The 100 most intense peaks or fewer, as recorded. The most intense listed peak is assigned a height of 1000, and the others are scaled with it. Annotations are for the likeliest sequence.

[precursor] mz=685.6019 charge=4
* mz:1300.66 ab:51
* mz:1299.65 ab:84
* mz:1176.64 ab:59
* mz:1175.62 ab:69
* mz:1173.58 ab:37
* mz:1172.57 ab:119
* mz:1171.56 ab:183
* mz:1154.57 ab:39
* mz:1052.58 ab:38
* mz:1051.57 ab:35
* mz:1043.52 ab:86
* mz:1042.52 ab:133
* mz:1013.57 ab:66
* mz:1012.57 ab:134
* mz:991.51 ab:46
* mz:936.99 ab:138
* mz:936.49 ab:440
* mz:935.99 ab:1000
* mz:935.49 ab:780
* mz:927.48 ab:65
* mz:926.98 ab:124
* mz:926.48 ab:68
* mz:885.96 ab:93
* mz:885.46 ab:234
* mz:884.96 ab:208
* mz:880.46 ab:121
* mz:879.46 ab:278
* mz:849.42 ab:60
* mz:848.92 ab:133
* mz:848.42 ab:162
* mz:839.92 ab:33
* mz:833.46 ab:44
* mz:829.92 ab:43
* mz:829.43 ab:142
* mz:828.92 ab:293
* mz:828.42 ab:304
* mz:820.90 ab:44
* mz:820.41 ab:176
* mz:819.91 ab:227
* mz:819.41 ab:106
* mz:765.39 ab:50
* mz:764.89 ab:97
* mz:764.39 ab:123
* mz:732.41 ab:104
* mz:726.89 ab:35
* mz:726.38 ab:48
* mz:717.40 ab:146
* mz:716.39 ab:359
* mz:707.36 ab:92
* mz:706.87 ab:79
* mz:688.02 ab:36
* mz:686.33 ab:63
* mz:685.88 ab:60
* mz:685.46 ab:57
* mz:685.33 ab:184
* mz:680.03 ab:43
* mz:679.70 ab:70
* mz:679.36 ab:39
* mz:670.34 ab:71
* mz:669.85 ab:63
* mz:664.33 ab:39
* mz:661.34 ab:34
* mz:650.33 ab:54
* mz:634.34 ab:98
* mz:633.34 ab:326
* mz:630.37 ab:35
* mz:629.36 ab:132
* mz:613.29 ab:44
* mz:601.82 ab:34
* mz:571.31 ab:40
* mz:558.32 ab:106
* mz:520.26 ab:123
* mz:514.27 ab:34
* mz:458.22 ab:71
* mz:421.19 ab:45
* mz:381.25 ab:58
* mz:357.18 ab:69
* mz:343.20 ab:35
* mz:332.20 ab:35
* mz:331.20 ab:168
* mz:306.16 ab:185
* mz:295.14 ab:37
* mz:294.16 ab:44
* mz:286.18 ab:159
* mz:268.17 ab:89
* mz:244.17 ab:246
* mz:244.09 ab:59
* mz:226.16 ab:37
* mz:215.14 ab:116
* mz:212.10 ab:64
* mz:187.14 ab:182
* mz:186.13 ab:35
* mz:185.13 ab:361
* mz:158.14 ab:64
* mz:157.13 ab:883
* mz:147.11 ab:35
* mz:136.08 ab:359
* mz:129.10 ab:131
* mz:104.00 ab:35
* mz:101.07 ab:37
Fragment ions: 306.16 is y2 +MR | 421.19 is y3 +D | 520.26 is y4 +V | 633.34 is y5 +L | 732.41 is y6 +V | 833.46 is y7 +T | 294.16 is b3 +GVH | 669.85 is b12(2+) | 726.38 is b13(2+) +I | 848.42 is b15(2+) +ED | 514.27 is y9-NH3(2+) | 661.34 is b12-NH3(2+) | 839.92 is b15-NH3(2+) | 129.10 is a2 | 634.34 is y5 isotope | 726.89 is b13(2+) isotope | 848.92 is b15(2+) isotope | 849.42 is b15(2+) 2nd isotope
Shortlist:
1. GVHVNAEKFNELIEDPNTVLVDMR - 0.99
Formula: C119H191N33O39S
Calculated mass: 2738.3698 Da
Error: +3.2 ppm
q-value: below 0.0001
Protein match: tRNA uridine(34) hydroxylase (trhO, F0RHX9)
Location: 131-154
Protein's organism: Cellulophaga lytica
Probable co-eluting peptide: AITLQDLKEYYSANISPK (3+, m/z 685.37): 147.11 is y1 | 185.13 is b2 | 244.17 is y2 | 286.18 is b3 | 331.20 is y3 | 558.32 is y5 | 629.36 is y6 | 716.39 is y7 | 879.46 is y8 | 1012.57 is b9 | 1042.52 is y9 | 1171.56 is y10 | 1175.62 is b10 | 1299.65 is y11

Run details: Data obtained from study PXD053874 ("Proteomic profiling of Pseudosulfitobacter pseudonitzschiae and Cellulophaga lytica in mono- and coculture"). The study covers Cellulophaga lytica and Pseudosulfitobacter pseudonitzschiae. Conditions of this sample: material: cells from agar colonies; medium: RMAR agar (1.2% agar). Enzyme: trypsin. The peptide ions were fragmented by HCD; the mass spectrometer was Orbitrap Exploris 480.